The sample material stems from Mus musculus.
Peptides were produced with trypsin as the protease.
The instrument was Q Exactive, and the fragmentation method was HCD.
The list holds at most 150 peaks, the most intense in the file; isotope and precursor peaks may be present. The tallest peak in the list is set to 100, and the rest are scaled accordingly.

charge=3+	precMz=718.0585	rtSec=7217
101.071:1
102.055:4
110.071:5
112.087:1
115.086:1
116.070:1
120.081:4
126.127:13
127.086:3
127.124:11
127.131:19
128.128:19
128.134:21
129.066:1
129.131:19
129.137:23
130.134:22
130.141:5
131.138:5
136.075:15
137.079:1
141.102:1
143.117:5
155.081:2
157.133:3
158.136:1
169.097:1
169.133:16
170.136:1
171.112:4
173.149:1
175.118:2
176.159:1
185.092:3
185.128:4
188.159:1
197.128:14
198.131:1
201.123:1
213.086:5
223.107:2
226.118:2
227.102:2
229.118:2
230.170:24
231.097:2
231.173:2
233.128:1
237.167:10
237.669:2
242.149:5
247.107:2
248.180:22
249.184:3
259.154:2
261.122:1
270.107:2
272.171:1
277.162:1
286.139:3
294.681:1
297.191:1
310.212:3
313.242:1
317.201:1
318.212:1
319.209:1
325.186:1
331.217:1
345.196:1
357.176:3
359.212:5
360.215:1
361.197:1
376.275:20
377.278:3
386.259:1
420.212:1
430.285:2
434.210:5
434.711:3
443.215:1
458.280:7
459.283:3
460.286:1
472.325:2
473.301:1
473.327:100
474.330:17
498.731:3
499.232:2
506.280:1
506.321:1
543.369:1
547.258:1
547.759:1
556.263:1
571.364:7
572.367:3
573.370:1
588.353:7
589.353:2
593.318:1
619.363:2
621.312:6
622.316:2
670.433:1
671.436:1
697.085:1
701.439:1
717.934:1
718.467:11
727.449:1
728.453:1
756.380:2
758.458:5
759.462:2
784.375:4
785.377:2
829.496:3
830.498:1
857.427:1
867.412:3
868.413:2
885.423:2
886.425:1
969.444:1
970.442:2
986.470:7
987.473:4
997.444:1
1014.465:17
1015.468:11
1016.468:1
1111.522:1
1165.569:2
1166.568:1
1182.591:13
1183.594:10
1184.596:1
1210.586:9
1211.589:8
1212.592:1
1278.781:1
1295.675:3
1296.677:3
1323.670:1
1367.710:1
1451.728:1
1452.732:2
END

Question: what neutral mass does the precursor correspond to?
Take the m/z, subtract 1.00728, multiply what remains by 3, and you get 2151.154 Da.

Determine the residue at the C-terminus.
It is lysine (K).

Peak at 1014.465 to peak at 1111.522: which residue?
For a gap of 97.057, the match is proline (P), with residue mass 97.053.

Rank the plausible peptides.
RFGPYYTEPVIAGLDPK[+229.1629] (confident)

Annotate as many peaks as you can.
* 376.275 = y1
* 473.327 = y2
* 237.167 = y2²⁺
* 588.353 = y3
* 294.681 = y3²⁺
* 701.439 = y4
* 758.458 = y5
* 829.496 = y6
* 361.197 = b3
* 621.312 = b5
* 784.375 = b6
* 885.423 = b7
* 443.215 = b7²⁺
* 1014.465 = b8
* 1111.522 = b9
* 556.263 = b9²⁺
* 1210.586 = b10
* 1323.670 = b11
* 1451.728 = b13
* 867.412 = b7-H2O
* 434.210 = b7-H2O²⁺
* 997.444 = b8-NH3
* 498.731 = b8-H2O²⁺
* 547.258 = b9-H2O²⁺
* 593.318 = a5
* 756.380 = a6
* 857.427 = a7
* 986.470 = a8
* 1182.591 = a10
* 1295.675 = a11
* 101.071 = int. AG-CO
* 127.086 = int. GP-CO
* 129.066 = int. AG
* 143.117 = int. GL-CO
* 155.081 = int. GP
* 157.133 = int. IA-CO
* 169.133 = int. PV-CO
* 171.112 = int. GL
* 185.092 = int. DP-CO
* 185.128 = int. IA
* 197.128 = int. PV
* 201.123 = int. LD-CO
* 213.086 = int. DP
* 227.102 = int. EP
* 229.118 = int. LD
* 231.097 = int. TE
* 233.128 = int. PY-CO
* 242.149 = int. IAG
* 261.122 = int. PY
* 286.139 = int. GLD
* 310.212 = int. PVI
* 357.176 = int. AGLD
* 102.055 = imm E
* 112.087 = imm R-NH3
* 120.081 = imm F
* 136.075 = imm Y
* 230.170 = intact tag
* 126.127 = reporter ion
* 127.124 = reporter ion
* 127.131 = reporter ion
* 128.128 = reporter ion
* 128.134 = reporter ion
* 129.131 = reporter ion
* 129.137 = reporter ion
* 130.134 = reporter ion
* 130.141 = reporter ion
* 131.138 = reporter ion
* 137.079 = imm Y+i
* 158.136 = int. IA-CO+i
* 170.136 = int. PV-CO+i
* 198.131 = int. PV+i
* 231.173 = intact tag+i
* 237.669 = y2²⁺+i
* 377.278 = y1+i
* 434.711 = b7-H2O²⁺+i
* 474.330 = y2+i
* 499.232 = b8-H2O²⁺+i
* 547.759 = b9-H2O²⁺+i
* 589.353 = y3+i
* 622.316 = b5+i
* 759.462 = y5+i
* 785.377 = b6+i
* 830.498 = y6+i
* 868.413 = b7-H2O+i
* 886.425 = b7+i
* 987.473 = a8+i
* 1015.468 = b8+i
* 1016.468 = b8+2i
* 1183.594 = a10+i
* 1184.596 = a10+2i
* 1211.589 = b10+i
* 1212.592 = b10+2i
* 1296.677 = a11+i
* 1452.732 = b13+i

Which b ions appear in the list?
b3, b5, b6, b7, b8, b9, b10, b11 and b13.